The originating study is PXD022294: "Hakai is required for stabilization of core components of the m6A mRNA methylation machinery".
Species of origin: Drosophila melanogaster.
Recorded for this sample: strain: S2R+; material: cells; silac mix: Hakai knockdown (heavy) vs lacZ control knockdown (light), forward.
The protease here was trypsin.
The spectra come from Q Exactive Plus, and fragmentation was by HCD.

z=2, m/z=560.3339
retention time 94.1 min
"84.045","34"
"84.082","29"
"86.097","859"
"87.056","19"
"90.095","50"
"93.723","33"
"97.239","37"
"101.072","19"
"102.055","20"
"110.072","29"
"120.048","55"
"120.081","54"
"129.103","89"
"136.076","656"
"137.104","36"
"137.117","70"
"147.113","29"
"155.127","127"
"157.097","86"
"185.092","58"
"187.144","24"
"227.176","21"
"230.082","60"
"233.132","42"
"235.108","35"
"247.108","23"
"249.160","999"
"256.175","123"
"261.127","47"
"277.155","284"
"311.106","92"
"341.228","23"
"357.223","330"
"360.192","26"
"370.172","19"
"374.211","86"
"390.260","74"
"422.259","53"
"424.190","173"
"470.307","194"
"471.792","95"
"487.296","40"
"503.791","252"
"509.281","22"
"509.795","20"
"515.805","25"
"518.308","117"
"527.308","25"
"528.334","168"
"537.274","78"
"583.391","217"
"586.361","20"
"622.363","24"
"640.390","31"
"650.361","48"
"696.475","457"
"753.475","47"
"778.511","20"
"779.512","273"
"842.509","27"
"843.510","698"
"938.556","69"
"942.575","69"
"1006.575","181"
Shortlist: {"LYM[Oxidation]LLITTK[Label:13C(6)15N(2)]": 0.99}
Monoisotopic mass: 1118.6501 Da; Error: +2.8 ppm; Backbone bonds with an ion: 8 of 8; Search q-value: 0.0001; Organism: Drosophila melanogaster; Residues whose order the peaks leave open: none
Peak labels:
249.160,a2
86.097,imm. L/I
843.510,y7
136.076,imm. Y
696.475,y6
357.223,y3
277.155,b2
779.512,y7-CH4SO
503.791,y8 2+
583.391,y5
470.307,y4
1006.575,y8
424.190,b3
528.334,precursor-CH4SO 2+
155.127,y1
256.175,y2
471.792,y8-CH4SO 2+
311.106,int(YM[Oxidation])
374.211,int(M[Oxidation]LL)
537.274,b4
390.260,y7-CH4SO 2+
137.117,y1-H2O
942.575,y8-CH4SO
422.259,y7 2+
650.361,b5
261.127,int(M[Oxidation]L)
233.132,int(M[Oxidation]L-CO)
487.296,int(M[Oxidation]LLI)
360.192,b3-CH4SO
622.363,a5
509.281,a4
227.176,int(LL)
586.361,b5-CH4SO